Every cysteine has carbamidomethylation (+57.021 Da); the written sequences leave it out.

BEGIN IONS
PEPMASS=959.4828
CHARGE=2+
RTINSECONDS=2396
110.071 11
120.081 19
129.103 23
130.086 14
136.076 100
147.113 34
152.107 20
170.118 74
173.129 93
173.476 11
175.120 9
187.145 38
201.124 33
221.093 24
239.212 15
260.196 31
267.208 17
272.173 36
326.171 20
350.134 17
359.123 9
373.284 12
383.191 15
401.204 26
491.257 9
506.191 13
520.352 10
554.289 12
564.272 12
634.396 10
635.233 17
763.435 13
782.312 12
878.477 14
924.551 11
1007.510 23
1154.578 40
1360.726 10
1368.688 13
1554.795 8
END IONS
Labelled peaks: 136.076 = imm(Y), 173.129 = a(2), 1154.578 = y(9), 147.113 = y(1), 201.124 = b(2), 260.196 = y(2), 401.204 = internal-GEK(+86.04), 221.093 = internal-YG, 1007.510 = y(8), 129.103 = y(1)-H2O, 120.081 = imm(F), 350.134 = internal-YGE, 130.086 = y(1)-NH3, 878.477 = y(7), 763.435 = y(6), 1368.688 = y(10), 506.191 = internal-DENF, 373.284 = y(3), 564.272 = internal-YGEK(+86.04), 634.396 = y(5), 520.352 = y(4), 359.123 = internal-DEN, 1554.795 = y(12)
Top candidate: SIYGEK(+86.04)FEDENFILK 0.90
Backbone bonds with an ion: 12 of 14
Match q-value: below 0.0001
Observed mass: 1916.951 Da
Residues the ladder does not order: S1-I2, G4-E5

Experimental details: Origin (species): Mus musculus. Brain tissue lysed in 8 M urea, reduced, alkylated, trypsin digested; lactylpeptides enriched with pan anti-lactyllysine antibody beads; nanoLC (EASY-nLC 1000, 15 cm C18) on Q Exactive Plus, DDA top 12. Proteolysis was carried out with trypsin. The instrument was Q Exactive Plus, and the fragmentation method was HCD.